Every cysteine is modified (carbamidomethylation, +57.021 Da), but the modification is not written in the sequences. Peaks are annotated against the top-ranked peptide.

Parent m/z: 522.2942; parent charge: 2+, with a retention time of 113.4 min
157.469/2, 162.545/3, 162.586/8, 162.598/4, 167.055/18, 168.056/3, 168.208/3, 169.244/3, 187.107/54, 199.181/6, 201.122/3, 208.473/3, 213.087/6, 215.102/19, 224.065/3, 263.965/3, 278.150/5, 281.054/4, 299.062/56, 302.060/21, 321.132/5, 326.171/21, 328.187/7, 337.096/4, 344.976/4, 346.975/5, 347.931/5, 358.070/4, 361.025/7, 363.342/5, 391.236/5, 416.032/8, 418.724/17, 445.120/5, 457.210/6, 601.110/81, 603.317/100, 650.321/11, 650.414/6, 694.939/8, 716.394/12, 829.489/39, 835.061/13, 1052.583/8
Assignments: y2 (278.15) | y3 (391.24) | y5 (603.32) | y6 (716.39) | y7 (829.49) | b2 (215.10) | b3 (328.19) | a2 (187.11) | internal-IPD (326.17) | internal-PDLM (457.21)
Assignment: DVIIPDLMK
How sure: confident, 99%
Mods: none; Calculated monoisotopic mass: 1042.5733 Da; Precursor error: +0.6 ppm; Matched intensity: 44%; Backbone bonds with an ion: 5 of 8; Precursor neutral mass: 1042.574 Da

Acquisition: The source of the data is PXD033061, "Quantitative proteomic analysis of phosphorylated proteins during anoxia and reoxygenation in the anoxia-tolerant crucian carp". Sample: Carassius carassius. Sample conditions: material: brain; extract: phosphopeptides (TiO2 enrichment). Protease used: trypsin. The mass spectrometer was Q Exactive.